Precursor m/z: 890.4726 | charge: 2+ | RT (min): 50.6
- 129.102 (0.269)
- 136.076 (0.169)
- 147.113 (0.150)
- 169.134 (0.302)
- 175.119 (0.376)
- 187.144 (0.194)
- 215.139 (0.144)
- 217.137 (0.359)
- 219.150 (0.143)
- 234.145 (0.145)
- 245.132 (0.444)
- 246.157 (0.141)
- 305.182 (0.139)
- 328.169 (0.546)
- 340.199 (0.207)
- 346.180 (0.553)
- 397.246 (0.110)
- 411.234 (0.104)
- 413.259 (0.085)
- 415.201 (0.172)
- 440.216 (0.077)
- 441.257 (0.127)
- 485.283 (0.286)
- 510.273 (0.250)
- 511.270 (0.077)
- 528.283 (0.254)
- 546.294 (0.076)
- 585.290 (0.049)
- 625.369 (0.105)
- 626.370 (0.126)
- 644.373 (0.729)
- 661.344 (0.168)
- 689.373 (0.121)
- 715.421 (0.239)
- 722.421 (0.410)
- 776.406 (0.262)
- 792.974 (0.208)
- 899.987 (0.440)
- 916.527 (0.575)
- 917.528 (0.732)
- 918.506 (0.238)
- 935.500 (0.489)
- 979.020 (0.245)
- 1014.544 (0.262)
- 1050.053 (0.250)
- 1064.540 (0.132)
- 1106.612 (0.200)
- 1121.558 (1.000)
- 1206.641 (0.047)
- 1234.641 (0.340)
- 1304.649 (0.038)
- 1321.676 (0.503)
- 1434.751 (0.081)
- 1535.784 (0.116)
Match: IMTISIGEGYAPNKASK
How sure: very strong, 99%
Mods: none | Formula: C78H130N20O25S | Calculated mass: 1778.9237 Da | Share of listed intensity explained: 53% | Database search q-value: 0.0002 | Species: Mus musculus | Residues whose order the peaks leave open: I1-M2, G9-A11, P12-K14
Fragment assignments: 129.102 = y1-H2O; 136.076 = immonium Y; 147.113 = y1; 187.144 = int(TI-CO); 215.139 = int(TI); 217.137 = a2; 234.145 = y2; 245.132 = b2; 305.182 = y3; 328.169 = b3-H2O; 340.199 = int(PNK); 346.180 = b3; 411.234 = int(APNK); 441.257 = b4-H2O; 528.283 = b5-H2O; 546.294 = b5; 644.373 = y6; 661.344 = y13++; 935.500 = y9; 1064.540 = y10; 1121.558 = y11; 1234.641 = y12; 1304.649 = y13-NH3; 1321.676 = y13; 1434.751 = y14

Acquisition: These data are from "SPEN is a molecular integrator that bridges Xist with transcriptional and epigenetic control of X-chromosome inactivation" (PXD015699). The analysed material came from Mus musculus. Experimental condition: material: nuclear extract; extract: GFP-trap immunoprecipitate. Digestion: trypsin. Run on Q Exactive HF-X, fragmented with HCD.